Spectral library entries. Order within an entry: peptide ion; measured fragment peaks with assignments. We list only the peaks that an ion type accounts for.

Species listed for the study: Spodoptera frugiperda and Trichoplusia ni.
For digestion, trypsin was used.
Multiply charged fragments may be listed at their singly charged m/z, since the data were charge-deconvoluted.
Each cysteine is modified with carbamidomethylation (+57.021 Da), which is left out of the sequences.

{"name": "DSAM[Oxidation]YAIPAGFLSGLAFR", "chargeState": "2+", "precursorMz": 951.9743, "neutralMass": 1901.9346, "peaks": [[120.08, 3, "imm. F"], [136.08, 3, "imm. Y"], [158.09, 1, "y1-NH3"], [175.12, 6, "y1"], [185.06, 1, "b2-H2O"], [219.08, 3, "internal AM[Oxidation]"], [256.09, 8, "b3-H2O"], [274.10, 6, "b3"], [283.11, 2, "internal M[Oxidation]Y-CO"], [288.10, 2, "internal SAM[Oxidation]-H2O"], [306.11, 2, "internal SAM[Oxidation]"], [311.11, 4, "internal M[Oxidation]Y"], [322.19, 1, "y2"], [373.19, 1, "internal PAGF"], [382.14, 7, "internal AM[Oxidation]Y"], [393.22, 1, "y3"], [403.13, 3, "b4-H2O"], [421.14, 7, "b4"], [453.18, 1, "internal AM[Oxidation]YA"], [486.27, 1, "internal PAGFL"], [520.20, 1, "b5-CH4SO"], [556.21, 2, "a5"], [563.33, 1, "y5"], [566.19, 1, "b5-H2O"], [584.20, 3, "b5"], [591.24, 7, "b6-CH4SO"], [627.24, 1, "a6"], [637.23, 4, "b6-H2O"], [650.36, 1, "y6"], [655.24, 7, "b6"], [704.33, 2, "b7-CH4SO"], [763.44, 1, "y7"], [967.54, 4, "y9"], [1038.57, 2, "y10"], [1117.62, 2, "y11-H2O"], [1118.61, 4, "y11-NH3"], [1135.63, 100, "y11"], [1248.71, 10, "y12"], [1319.75, 8, "y13"], [1482.82, 5, "y14"]]}
Estimated confidence: confident, 99%

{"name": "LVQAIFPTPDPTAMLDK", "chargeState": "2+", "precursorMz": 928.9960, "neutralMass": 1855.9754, "peaks": [[120.08, 20, "imm. F"], [129.10, 5, "y1-H2O"], [147.11, 6, "y1"], [171.11, 7, "internal PT-CO"], [172.11, 8, "internal QA-CO"], [185.13, 9, "internal AI"], [185.16, 22, "a2"], [199.11, 11, "internal PT"], [200.10, 35, "internal QA"], [213.16, 20, "b2"], [228.13, 14, "internal VQ"], [233.16, 5, "internal IF-CO"], [252.13, 5, "internal PTA-H2O"], [261.16, 8, "internal IF"], [262.14, 8, "y2"], [270.15, 9, "internal PTA"], [296.16, 8, "internal PTP"], [299.17, 18, "internal VQA"], [313.19, 38, "internal QAI"], [332.20, 11, "internal AIF"], [341.22, 66, "b3"], [375.22, 8, "y3"], [384.26, 13, "a4"], [401.18, 11, "internal PTAM"], [411.19, 11, "internal PTPD"], [412.26, 82, "b4"], [460.26, 8, "internal QAIF"], [482.23, 8, "internal PDPTA"], [497.34, 7, "a5"], [506.26, 11, "y4"], [525.34, 12, "b5"], [577.30, 9, "y5"], [613.26, 11, "internal PDPTAM"], [629.30, 15, "internal PTAMLD"], [757.39, 6, "y7-H2O"], [775.40, 100, "y7"], [987.48, 47, "y9"], [1070.52, 5, "y10-H2O"], [1088.53, 9, "y10"], [1167.57, 9, "y11-H2O"], [1185.58, 66, "y11"], [1332.65, 43, "y12"]]}
Estimated confidence: confident, 99%

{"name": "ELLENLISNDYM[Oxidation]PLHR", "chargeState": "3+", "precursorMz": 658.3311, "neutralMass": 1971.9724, "peaks": [[110.07, 45, "imm. H"], [136.08, 47, "imm. Y"], [175.12, 54, "y1"], [215.14, 100, "a2"], [225.12, 12, "b2-H2O"], [243.13, 62, "b2"], [312.18, 18, "y2"], [317.11, 8, "internal SND"], [338.21, 14, "b3-H2O"], [339.17, 11, "internal LEN-H2O"], [341.22, 9, "internal NLI"], [357.18, 40, "internal LEN"], [470.26, 9, "internal LLEN"], [522.31, 82, "y4"], [605.35, 16, "y5-CH4SO"], [669.35, 17, "y5"], [694.37, 10, "b6-H2O"], [768.42, 20, "y6-CH4SO"], [832.41, 16, "y6"], [883.44, 12, "y7-CH4SO"], [947.44, 11, "y7"], [997.48, 14, "y8-CH4SO"], [1061.48, 12, "y8"], [1084.52, 63, "y9-CH4SO"], [1148.51, 52, "y9"], [1197.60, 15, "y10-CH4SO"], [1261.60, 13, "y10"]]}
Estimated confidence: confident, 99%

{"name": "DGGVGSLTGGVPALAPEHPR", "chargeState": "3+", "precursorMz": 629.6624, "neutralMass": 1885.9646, "peaks": [[110.07, 22, "imm. H"], [141.10, 13, "internal PA-CO"], [145.06, 4, "a2"], [169.10, 21, "internal PA"], [173.06, 14, "b2"], [173.13, 3, "internal SL-CO"], [175.12, 12, "y1"], [183.11, 4, "internal SL-H2O"], [187.14, 10, "internal LT-CO"], [197.13, 3, "internal VP"], [201.12, 12, "internal SL"], [212.07, 3, "b3-H2O"], [214.12, 6, "internal GGV"], [215.14, 9, "internal LT"], [216.10, 9, "internal TGG"], [230.08, 45, "b3"], [272.17, 13, "y2"], [282.18, 11, "internal PAL"], [301.15, 11, "a4"], [315.17, 4, "internal TGGV"], [329.15, 4, "b4"], [353.22, 7, "internal PALA"], [409.23, 13, "y3"], [618.30, 3, "y5-NH3"], [635.33, 58, "y5"], [706.36, 22, "y6"], [819.45, 16, "y7"], [890.49, 9, "y8"], [987.54, 100, "y9"], [1200.65, 5, "y12"]]}
Estimated confidence: confident, 99%

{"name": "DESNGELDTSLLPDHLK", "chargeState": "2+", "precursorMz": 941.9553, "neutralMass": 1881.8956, "peaks": [[110.07, 12, "imm. H"], [129.10, 8, "y1-H2O"], [130.09, 6, "y1-NH3"], [147.11, 10, "y1"], [172.07, 5, "internal NG"], [187.07, 6, "internal GE"], [202.08, 7, "internal SN"], [217.08, 22, "a2"], [245.08, 31, "b2"], [251.15, 11, "internal HL"], [259.10, 6, "internal SNG"], [260.20, 8, "y2"], [301.11, 8, "internal NGE"], [314.10, 8, "b3-H2O"], [332.11, 10, "b3"], [350.15, 18, "internal PDH"], [388.15, 7, "internal ESNG"], [397.26, 31, "y3"], [428.14, 4, "b4-H2O"], [463.23, 20, "internal LPDH"], [486.15, 6, "b5-NH3"], [503.17, 7, "b5"], [512.28, 5, "y4"], [591.33, 13, "y5-H2O"], [609.34, 100, "y5"], [615.19, 5, "b6-NH3"], [722.42, 23, "y6"], [835.51, 9, "y7"], [922.54, 15, "y8"], [1023.58, 24, "y9"], [1138.61, 30, "y10"], [1251.69, 25, "y11"], [1437.77, 11, "y13"]]}
Estimated confidence: confident, 99%

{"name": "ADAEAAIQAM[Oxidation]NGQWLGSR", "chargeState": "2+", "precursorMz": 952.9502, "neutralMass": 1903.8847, "peaks": [[143.08, 9, "internal AA"], [159.08, 7, "a2"], [172.07, 11, "internal NG"], [175.12, 32, "y1"], [187.07, 22, "b2"], [201.09, 34, "internal AE"], [242.15, 8, "internal IQ"], [254.11, 8, "internal AEA-H2O"], [258.11, 38, "b3"], [262.15, 12, "y2"], [272.12, 47, "internal AEA"], [316.11, 17, "internal DAE"], [319.17, 66, "y3"], [343.16, 18, "internal AEAA"], [369.14, 22, "b4-H2O"], [387.15, 33, "b4"], [430.19, 7, "a5"], [432.26, 33, "y4"], [440.18, 29, "b5-H2O"], [458.19, 50, "b5"], [511.21, 13, "b6-H2O"], [529.23, 53, "b6"], [618.34, 30, "y5"], [803.42, 24, "y7"], [917.46, 30, "y8"], [1000.49, 34, "y9-CH4SO"], [1064.49, 19, "y9"], [1071.53, 77, "y10-CH4SO"], [1135.53, 51, "y10"], [1199.59, 100, "y11-CH4SO"], [1245.58, 7, "y11-H2O"], [1246.56, 17, "y11-NH3"], [1263.59, 45, "y11"], [1312.68, 52, "y12-CH4SO"], [1376.67, 21, "y12"], [1383.71, 33, "y13-CH4SO"], [1447.71, 12, "y13"], [1454.75, 14, "y14-CH4SO"]]}
Estimated confidence: confident, 99%